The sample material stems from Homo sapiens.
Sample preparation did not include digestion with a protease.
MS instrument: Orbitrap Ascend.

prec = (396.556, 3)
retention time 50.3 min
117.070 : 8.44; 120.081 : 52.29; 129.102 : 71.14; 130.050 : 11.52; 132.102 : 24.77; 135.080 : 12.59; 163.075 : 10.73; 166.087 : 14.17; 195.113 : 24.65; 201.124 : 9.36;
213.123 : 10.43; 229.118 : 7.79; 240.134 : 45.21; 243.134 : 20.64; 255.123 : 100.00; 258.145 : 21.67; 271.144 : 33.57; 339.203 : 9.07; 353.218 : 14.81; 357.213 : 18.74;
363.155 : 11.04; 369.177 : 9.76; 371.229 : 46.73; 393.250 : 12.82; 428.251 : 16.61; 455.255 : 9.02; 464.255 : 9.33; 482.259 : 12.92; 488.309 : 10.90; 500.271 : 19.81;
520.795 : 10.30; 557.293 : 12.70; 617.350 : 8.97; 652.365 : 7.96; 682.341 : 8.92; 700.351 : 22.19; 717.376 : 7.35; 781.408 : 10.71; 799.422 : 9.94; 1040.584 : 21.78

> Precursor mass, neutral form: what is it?
From (m/z − 1.00728) × 3 we get 1186.646 Da.

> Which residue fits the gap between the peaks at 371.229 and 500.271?
The match is glutamate (E): gap 129.042, residue mass 129.043.

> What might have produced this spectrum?
#1 KEIEAEKVEL	99%

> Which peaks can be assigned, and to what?
b3 (371.229), b2-H2O (240.134), y1 (132.102), b6 (700.351), b2 (258.145), y2-H2O (243.134), b4 (500.271), internal-EKV (357.213), internal-AEKV (428.251), b3-H2O (353.218), b4-H2O (482.259), y4 (488.309), y7-H2O (799.422), internal-EKV-H2O (339.203), b8-H2O 2+ (455.255), y5 (617.350), b6-H2O (682.341)

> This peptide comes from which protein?
Golgin subfamily B member 1 (GOLGB1, Q14789), residues 1312 to 1321.

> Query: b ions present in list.
b2, b3, b4 and b6.

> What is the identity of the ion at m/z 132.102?
The peak at m/z 132.102 is the ion y1, which here means the last residue (L), charge 1+.

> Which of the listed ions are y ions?
y1, y4 and y5.